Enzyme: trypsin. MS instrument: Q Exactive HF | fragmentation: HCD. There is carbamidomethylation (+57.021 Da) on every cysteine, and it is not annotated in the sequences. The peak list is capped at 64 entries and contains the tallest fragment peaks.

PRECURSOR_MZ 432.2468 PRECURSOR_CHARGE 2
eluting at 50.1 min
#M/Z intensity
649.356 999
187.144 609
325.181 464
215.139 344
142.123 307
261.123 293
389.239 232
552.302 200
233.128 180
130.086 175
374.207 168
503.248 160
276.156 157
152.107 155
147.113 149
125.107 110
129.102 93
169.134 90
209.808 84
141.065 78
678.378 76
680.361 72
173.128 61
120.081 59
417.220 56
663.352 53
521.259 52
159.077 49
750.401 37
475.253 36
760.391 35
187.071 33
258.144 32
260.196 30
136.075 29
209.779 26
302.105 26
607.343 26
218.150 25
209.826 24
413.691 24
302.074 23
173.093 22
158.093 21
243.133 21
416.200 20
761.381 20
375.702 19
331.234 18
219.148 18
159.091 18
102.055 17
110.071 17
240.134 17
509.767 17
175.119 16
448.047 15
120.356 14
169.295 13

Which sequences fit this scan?
- LTPYLEK | 0.99

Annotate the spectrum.
- immonium E, 102.06
- y1-18, 129.10
- y1-17, 130.09
- immonium Y, 136.08
- y1, 147.11
- a2, 187.14
- b2, 215.14
- PY-28 internal, 233.13
- LE internal, 243.13
- y2-18, 258.14
- PY internal, 261.12
- y2, 276.16
- y5^2, 325.18
- PYL internal, 374.21
- y6^2, 375.70
- y3, 389.24
- b4, 475.25
- PYLE internal, 503.25
- y4, 552.30
- y5, 649.36
- y6, 750.40